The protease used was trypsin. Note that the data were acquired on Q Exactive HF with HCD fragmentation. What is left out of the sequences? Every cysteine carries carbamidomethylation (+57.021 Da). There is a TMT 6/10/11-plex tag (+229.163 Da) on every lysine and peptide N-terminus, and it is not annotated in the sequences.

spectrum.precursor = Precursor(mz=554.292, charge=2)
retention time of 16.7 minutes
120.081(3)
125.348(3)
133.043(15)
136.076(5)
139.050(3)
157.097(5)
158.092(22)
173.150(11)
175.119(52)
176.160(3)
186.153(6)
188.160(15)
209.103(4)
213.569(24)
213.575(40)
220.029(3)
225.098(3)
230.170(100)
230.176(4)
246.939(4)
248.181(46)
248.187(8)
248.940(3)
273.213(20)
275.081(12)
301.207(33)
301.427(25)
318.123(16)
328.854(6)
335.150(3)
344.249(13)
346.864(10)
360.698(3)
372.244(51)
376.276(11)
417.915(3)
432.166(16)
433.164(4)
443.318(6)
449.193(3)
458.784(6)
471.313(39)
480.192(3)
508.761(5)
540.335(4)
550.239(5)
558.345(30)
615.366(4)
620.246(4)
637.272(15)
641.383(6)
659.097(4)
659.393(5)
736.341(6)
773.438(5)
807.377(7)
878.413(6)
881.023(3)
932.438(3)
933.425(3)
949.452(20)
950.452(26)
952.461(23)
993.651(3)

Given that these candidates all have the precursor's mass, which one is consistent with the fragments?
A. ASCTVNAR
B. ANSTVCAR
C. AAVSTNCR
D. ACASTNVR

C, that is, AAVSTNCR. b and y ions matched in the spectrum: 3 for A, 3 for B, 13 for C and 3 for D.

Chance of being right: 99%
Assignments: 133.043 is Imm-C(cam), 158.092 is y1-NH3, 175.119 is y1, 230.170 is whole tag, 273.213 is a1, 275.081 is internal NC, 301.207 is b1, 318.123 is y2-NH3, 335.150 is y2, 344.249 is a2, 372.244 is b2, 432.166 is y3-NH3, 443.318 is a3, 449.193 is y3, 471.313 is b3, 540.335 is b4-H2O, 550.239 is y4, 558.345 is b4, 620.246 is y5-NH3, 637.272 is y5, 641.383 is b5-H2O, 659.393 is b5, 736.341 is y6, 773.438 is b6, 807.377 is y7